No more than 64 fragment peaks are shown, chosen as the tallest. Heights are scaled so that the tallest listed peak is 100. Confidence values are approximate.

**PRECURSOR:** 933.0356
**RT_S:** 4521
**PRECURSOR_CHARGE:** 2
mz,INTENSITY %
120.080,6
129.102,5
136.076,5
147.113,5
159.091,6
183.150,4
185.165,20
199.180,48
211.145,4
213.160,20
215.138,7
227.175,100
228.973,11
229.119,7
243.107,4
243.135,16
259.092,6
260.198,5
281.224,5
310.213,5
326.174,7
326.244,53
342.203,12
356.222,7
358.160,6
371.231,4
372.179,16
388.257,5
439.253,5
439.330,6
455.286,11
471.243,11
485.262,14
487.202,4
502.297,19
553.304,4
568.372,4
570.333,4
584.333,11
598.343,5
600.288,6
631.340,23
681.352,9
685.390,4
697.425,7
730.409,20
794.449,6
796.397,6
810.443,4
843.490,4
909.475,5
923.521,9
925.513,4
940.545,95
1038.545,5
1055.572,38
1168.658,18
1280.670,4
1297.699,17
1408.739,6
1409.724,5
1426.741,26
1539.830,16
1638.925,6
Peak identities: no ion series assigned
Top candidate: no peptide assigned
Neutral mass: 1864.057 Da

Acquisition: Conditions of this sample: organism: Metallosphaera javensis; material: whole cells; treatment: none (host monoculture). The protein sample was treated with trypsin for digestion. Peptides were fragmented with HCD and the spectra were recorded on Orbitrap Exploris 480.